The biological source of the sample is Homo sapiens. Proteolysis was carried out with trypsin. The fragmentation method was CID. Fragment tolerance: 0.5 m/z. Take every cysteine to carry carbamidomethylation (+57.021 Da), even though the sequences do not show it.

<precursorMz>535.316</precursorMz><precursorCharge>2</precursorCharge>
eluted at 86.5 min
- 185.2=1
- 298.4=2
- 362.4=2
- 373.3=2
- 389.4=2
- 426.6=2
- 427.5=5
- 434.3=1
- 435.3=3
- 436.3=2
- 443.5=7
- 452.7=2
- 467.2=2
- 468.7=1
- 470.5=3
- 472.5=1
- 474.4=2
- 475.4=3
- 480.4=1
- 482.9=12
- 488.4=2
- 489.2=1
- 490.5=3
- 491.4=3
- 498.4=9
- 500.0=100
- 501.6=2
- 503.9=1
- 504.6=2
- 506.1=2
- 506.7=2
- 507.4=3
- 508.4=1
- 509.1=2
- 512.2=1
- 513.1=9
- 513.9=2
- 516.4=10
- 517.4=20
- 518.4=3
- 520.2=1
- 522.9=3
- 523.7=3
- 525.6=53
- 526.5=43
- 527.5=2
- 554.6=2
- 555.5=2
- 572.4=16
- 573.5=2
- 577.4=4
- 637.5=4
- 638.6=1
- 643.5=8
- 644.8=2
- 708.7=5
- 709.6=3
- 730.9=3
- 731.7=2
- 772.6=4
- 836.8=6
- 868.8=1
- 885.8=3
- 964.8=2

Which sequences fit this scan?
ALLEAPLKQS
P(correct): 0.99

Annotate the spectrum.
362.4 → y3 +KQS
475.4 → y4 +L
572.4 → y5 +P
643.5 → y6 +A
772.6 → y7 +E
885.8 → y8 +L
443.5 → y8++
500.0 → y9++ +L
427.5 → b4
498.4 → b5 +A
708.7 → b7 +PL
836.8 → b8 +K
964.8 → b9 +Q
482.9 → b9++
577.4 → b6-H2O
470.5 → a5
573.5 → y5 isotope
709.6 → b7 isotope

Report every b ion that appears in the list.
b4, b5, b7, b8 and b9.

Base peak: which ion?
Peak m/z 500.0 -> y9++: the last 9 residues (LLEAPLKQS), charge 2+.

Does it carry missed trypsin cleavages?
1 in total, after K8.

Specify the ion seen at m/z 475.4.
m/z 475.4 represents y4, namely the last 4 residues (LKQS), charge 1+.